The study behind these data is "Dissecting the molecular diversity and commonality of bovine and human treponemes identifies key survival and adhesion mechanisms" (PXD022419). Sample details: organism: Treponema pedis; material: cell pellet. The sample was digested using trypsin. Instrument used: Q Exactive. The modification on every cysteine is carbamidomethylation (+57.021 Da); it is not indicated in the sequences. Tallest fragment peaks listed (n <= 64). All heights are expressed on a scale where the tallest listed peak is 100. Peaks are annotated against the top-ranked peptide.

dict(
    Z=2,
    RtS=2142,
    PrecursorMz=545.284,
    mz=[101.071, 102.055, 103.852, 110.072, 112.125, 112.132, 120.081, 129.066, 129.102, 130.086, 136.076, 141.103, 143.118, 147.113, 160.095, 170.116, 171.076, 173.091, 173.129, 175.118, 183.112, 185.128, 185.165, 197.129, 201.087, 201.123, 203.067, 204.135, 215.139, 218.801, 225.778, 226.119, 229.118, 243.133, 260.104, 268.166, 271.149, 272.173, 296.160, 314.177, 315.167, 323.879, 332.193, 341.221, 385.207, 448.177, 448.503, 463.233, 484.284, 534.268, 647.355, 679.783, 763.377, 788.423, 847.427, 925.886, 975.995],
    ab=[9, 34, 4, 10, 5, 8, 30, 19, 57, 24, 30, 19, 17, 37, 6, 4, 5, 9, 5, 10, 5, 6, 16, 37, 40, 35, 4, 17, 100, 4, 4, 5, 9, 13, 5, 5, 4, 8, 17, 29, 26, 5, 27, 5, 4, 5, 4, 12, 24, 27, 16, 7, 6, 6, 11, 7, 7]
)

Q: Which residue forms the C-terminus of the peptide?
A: K, lysine.

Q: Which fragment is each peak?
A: immonium Q at 101.071 | a1 at 102.055 | y1-H2O at 129.102 | y1-NH3 at 130.086 | y1 at 147.113 | int AE-CO at 173.091 | int IA at 185.128 | int AE at 201.087 | y2 at 204.135 | a2 at 215.139 | b2 at 243.133 | int MQ at 260.104 | b3-H2O at 296.160 | y3-NH3 at 315.167 | y3 at 332.193 | int AELA at 385.207 | y4 at 463.233 | y5 at 534.268 | y6 at 647.355 | y8 at 847.427

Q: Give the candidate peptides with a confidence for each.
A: EIAELAMQGK, probability 0.99

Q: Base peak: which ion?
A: Assignment for m/z 215.139: a2, i.e. the first 2 residues (EI), charge 1+, minus CO.

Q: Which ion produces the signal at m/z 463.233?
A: At m/z 463.233 the ion is y4, which denotes the last 4 residues (MQGK), charge 1+.

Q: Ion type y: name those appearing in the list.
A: y1, y2, y3, y4, y5, y6 and y8.